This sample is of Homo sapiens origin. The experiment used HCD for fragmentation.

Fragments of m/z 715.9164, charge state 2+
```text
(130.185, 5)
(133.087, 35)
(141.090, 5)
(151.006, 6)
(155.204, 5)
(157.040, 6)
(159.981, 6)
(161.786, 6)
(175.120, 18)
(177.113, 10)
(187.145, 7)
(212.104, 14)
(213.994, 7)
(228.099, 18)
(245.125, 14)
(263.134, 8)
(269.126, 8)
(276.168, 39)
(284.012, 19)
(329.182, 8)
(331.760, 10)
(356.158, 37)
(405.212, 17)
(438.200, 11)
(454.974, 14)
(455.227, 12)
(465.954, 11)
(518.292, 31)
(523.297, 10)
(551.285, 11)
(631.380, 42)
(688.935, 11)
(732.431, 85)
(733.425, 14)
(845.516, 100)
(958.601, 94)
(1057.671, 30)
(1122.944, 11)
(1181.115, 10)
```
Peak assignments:
175.120 → y1
276.168 → y2
405.212 → y3
518.292 → y4
631.380 → y5
732.431 → y6
845.516 → y7
958.601 → y8
1057.671 → y9
228.099 → b3-H2O
356.158 → b4-H2O
455.227 → b5-H2O
329.182 → TQV internal
Top candidate: SGTQVLLTLLETR (confident)
Calculated monoisotopic mass: 1429.8140 Da
Mass error: +2.9 ppm
Cleavages seen: 9 of 12
From protein: Serine/threonine-protein phosphatase 6 regulatory subunit 2 (PPP6R2, O75170)
Residues: 267-279
Organism: Homo sapiens
Observed mass: 1429.818 Da
Stretches of unproven order: S1-Q4